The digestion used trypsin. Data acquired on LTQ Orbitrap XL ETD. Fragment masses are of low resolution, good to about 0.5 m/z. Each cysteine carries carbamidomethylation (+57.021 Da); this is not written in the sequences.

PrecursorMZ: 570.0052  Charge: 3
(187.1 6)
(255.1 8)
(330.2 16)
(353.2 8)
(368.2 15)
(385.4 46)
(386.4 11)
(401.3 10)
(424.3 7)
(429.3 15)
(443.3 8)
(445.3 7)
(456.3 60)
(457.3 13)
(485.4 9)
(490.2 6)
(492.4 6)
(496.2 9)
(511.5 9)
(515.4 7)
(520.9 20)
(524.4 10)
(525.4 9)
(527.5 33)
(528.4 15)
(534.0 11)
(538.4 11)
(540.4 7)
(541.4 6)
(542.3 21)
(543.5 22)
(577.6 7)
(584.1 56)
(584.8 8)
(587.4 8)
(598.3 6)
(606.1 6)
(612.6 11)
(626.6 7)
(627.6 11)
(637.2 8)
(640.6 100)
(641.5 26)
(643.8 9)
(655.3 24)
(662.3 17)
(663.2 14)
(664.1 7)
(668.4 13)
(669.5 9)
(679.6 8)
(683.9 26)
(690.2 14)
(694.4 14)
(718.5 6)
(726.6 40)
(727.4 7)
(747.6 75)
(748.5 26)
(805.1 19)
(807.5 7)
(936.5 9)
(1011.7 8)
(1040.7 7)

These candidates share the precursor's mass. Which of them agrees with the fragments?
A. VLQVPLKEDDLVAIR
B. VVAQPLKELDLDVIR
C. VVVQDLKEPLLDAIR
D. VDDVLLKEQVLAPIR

D. Tally of matched b and y ions: 5 for A, 2 for B, 7 for C and 17 for D.

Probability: 0.99
Peak identities: y11^2 640.6 | y13^2 747.6 | y4 456.3 | y10^2 584.1 | y3 385.4 | y9^2 527.5 | b6 655.3 | b5 542.3 | b9^2 520.9 | y14^2 805.1 | b12^2 662.3 | b3 330.2 | b4 429.3 | y12^2 690.2 | y4+i 457.3 | y6 668.4 | y3+i 386.4 | b5-H2O 524.4 | b9 1040.7 | a2 187.1